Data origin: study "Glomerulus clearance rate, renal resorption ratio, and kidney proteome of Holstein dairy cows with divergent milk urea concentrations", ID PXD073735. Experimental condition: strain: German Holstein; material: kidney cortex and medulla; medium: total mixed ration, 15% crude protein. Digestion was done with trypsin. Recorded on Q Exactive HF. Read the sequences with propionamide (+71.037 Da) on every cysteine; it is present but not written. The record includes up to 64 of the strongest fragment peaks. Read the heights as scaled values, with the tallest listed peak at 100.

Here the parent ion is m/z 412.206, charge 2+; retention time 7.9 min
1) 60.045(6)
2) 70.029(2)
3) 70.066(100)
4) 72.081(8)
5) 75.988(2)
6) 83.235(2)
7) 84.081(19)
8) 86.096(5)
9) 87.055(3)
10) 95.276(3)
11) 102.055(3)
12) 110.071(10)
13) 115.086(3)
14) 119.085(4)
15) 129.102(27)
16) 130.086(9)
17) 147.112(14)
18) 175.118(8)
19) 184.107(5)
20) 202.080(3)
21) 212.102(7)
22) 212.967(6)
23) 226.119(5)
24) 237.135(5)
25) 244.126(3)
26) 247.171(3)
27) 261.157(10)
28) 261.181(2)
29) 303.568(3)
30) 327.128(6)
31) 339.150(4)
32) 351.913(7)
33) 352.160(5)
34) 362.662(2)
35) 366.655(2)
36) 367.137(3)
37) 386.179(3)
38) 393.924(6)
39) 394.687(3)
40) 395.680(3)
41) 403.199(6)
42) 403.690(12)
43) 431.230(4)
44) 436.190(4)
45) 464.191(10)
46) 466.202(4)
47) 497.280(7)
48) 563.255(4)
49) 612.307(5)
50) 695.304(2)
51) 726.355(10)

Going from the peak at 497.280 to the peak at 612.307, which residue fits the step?
Observed difference: 115.027. Matching residue: aspartate (D). Residue mass: 115.027.

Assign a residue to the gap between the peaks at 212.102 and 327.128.
Spacing 115.026 -> aspartate (D), residue mass 115.027.

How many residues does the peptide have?
Residue count: 7.

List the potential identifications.
PNDHVNK - 99%

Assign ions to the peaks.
{"147.112": "y1", "261.157": "y2", "497.280": "y4", "612.307": "y5", "726.355": "y6", "212.102": "b2", "327.128": "b3", "464.191": "b4", "563.255": "b5", "339.150": "b6²⁺", "129.102": "y1-H2O", "130.086": "y1-NH3", "244.126": "y2-NH3", "184.107": "a2", "436.190": "a4", "403.199": "parent-H2O²⁺", "403.690": "parent-NH3²⁺", "237.135": "internal HV", "352.160": "internal DHV", "367.137": "internal NDH", "466.202": "internal NDHV", "70.066": "immonium P", "72.081": "immonium V", "84.081": "immonium K-NH3", "87.055": "immonium N", "110.071": "immonium H"}